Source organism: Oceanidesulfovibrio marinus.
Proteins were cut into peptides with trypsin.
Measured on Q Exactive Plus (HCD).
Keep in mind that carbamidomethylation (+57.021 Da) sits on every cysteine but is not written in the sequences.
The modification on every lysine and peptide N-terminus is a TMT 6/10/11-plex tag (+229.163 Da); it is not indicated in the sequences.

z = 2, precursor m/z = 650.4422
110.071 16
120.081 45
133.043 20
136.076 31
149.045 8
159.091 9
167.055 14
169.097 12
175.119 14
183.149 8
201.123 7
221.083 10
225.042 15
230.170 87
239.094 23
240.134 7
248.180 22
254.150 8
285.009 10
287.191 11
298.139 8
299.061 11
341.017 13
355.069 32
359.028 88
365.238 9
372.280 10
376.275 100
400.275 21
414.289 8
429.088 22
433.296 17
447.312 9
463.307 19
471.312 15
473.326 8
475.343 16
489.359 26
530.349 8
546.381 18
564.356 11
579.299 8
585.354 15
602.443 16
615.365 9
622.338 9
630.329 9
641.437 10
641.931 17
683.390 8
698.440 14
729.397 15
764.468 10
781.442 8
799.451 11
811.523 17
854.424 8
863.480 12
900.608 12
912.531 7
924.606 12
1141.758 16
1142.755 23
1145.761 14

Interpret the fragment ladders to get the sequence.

The precursor ion (m/z 650.4422, charge 2+) has a neutral mass of 1298.870 Da.

y-ion ladder, read starting at the C-terminus, from H2O plus a proton (19.018):
y1 376.275: +357.257 = K(+229.16)
y2 489.359: +113.084 = L/I
y3 602.443: +113.084 = L/I
y? 900.608: +298.165 = a gap, left open
Mass difference, last y ion to MH+: 399.27 = a gap that could be A + V, or G + L/I, after taking off the terminal +229.16

b series (read from the N-terminus; start 1.007, a proton):
b1 287.191: +286.184 = G with the terminal +229.16
b2 400.275: +113.084 = L/I
b3 471.312: +71.037 = A
b4 585.354: +114.042 = N
b5 698.440: +113.086 = L/I
b6 811.523: +113.083 = L/I
b7 924.606: +113.083 = L/I
Final b -> MH+ less water: 357.26 = K(+229.16)

We match the spectrum to GIANLLIK, calculated mass 1298.869 Da. Telling L from I takes more than these masses.

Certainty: 99%
Assignments:
  376.275 y_1 +K
  489.359 y_2 +I
  602.443 y_3 +L
  900.608 y_6 +ANL
  287.191 b_1 +G
  400.275 b_2 +I
  471.312 b_3 +A
  585.354 b_4 +N
  698.440 b_5 +L
  811.523 b_6 +L
  924.606 b_7 +I
  372.280 a_2
  641.437 prec-H2O^2
  641.931 prec-NH3^2
  230.170 whole tag